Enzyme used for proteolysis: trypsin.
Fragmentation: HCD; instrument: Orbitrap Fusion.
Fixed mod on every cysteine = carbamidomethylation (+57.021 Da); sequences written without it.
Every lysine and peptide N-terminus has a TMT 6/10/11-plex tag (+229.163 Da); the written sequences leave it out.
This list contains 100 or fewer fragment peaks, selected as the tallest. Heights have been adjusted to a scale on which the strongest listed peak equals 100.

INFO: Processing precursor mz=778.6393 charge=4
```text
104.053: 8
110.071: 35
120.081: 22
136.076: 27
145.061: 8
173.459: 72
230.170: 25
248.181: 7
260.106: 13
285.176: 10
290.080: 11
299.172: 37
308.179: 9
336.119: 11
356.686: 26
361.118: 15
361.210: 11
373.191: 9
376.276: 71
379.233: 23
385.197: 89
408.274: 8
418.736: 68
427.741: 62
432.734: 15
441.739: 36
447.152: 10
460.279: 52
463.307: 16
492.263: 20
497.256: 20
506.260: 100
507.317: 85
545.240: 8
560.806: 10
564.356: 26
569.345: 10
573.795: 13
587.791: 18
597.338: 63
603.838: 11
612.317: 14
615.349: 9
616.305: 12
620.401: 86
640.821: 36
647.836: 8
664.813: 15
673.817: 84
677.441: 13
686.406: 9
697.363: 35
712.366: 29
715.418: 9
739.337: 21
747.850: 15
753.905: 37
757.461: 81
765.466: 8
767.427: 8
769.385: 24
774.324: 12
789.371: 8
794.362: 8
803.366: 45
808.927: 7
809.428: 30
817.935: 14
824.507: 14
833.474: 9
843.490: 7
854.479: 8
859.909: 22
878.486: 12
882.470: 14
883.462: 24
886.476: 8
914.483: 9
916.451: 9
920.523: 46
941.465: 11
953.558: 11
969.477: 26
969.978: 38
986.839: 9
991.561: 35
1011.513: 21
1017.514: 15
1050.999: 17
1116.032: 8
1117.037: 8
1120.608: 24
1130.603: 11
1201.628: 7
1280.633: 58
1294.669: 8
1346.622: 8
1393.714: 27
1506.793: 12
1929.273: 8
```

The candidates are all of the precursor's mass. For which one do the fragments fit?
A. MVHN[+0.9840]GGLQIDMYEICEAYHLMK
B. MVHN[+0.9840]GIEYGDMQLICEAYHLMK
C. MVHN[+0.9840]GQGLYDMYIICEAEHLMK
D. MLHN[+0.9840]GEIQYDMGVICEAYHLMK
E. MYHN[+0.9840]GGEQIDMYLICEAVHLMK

B = MVHN[+0.9840]GIEYGDMQLICEAYHLMK.

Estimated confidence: very high
Peaks accounted for: 104.053 = imm M; 110.071 = imm H; 136.076 = imm Y; 230.170 = cleaved tag; 260.106 = int MQ; 290.080 = int CE; 299.172 = b3^2; 336.119 = int YGD; 356.686 = b4^2; 361.118 = int CEA; 361.210 = b1; 373.191 = int MQL; 376.276 = y1; 379.233 = y4^2; 385.197 = b5^2; 432.734 = b6-H2O^2; 441.739 = b6^2; 460.279 = b2; 497.256 = b7-H2O^2; 506.260 = b7^2; 507.317 = y2; 560.806 = y7^2; 569.345 = a3; 587.791 = b8^2; 597.338 = b3; 616.305 = b9^2; 620.401 = y3; 640.821 = y8^2; 664.813 = b10-H2O^2; 673.817 = b10^2; 697.363 = y9^2; 712.366 = b4; 739.337 = b11^2; 753.905 = y10^2; 757.461 = y4; 769.385 = b5; 794.362 = b12-H2O^2; 803.366 = b12^2; 808.927 = y11-H2O^2; 809.428 = y11-NH3^2; 817.935 = y11^2; 854.479 = a6; 859.909 = b13^2; 882.470 = b6; 883.462 = y12^2; 916.451 = b14^2; 920.523 = y5; 969.477 = y14^2; 969.978 = y14^2 13C; 991.561 = y6; 1011.513 = b7; 1120.608 = y7; 1280.633 = y8; 1346.622 = b10; 1393.714 = y9; 1506.793 = y10